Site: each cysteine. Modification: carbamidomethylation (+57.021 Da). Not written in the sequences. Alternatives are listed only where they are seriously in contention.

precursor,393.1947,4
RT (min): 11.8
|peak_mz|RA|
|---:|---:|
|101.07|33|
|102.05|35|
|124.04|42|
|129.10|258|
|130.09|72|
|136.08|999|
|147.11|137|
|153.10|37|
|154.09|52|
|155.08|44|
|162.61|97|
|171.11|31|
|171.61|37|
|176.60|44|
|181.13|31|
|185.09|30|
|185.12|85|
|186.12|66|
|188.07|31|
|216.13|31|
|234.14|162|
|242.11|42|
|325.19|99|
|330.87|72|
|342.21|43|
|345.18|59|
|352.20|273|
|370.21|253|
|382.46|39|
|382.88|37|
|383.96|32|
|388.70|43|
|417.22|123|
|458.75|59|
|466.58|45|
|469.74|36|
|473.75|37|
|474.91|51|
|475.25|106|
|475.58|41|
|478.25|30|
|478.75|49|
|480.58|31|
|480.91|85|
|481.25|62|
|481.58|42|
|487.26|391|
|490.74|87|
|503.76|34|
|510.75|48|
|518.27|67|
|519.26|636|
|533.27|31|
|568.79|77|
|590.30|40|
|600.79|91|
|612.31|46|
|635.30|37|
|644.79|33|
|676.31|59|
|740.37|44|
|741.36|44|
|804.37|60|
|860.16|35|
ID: KGPSYGM[Oxidation]SREVQSK, very likely
Monoisotopic mass: 1568.7617 Da; From protein: Transgelin (TAGLN, Q01995); Observed mass: 1568.750 Da; Order not shown by the fragments: K1-G2, P3-S4, S8-Q12
Peak identities: 147.11 -> y1+, 234.14 -> y2+, 417.22 -> y7++, 519.26 -> y9++, 600.79 -> y10++, 186.12 -> b2+, 370.21 -> b4+, 533.27 -> b5+, 590.30 -> b6+, 129.10 -> y1-H2O+, 130.09 -> y1-NH3+, 216.13 -> y2-H2O+, 345.18 -> y3-NH3+, 487.26 -> y9-CH4SO++, 568.79 -> y10-CH4SO++, 635.30 -> y11-H2O++, 352.20 -> b4-H2O+, 176.60 -> b4-H2O++, 342.21 -> a4+, 155.08 -> int(GP), 185.09 -> int(PS), 242.11 -> int(GPS), 101.07 -> imm(Q), 102.05 -> imm(E), 136.08 -> imm(Y)

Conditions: Source species: Homo sapiens. Fragmentation used: HCD.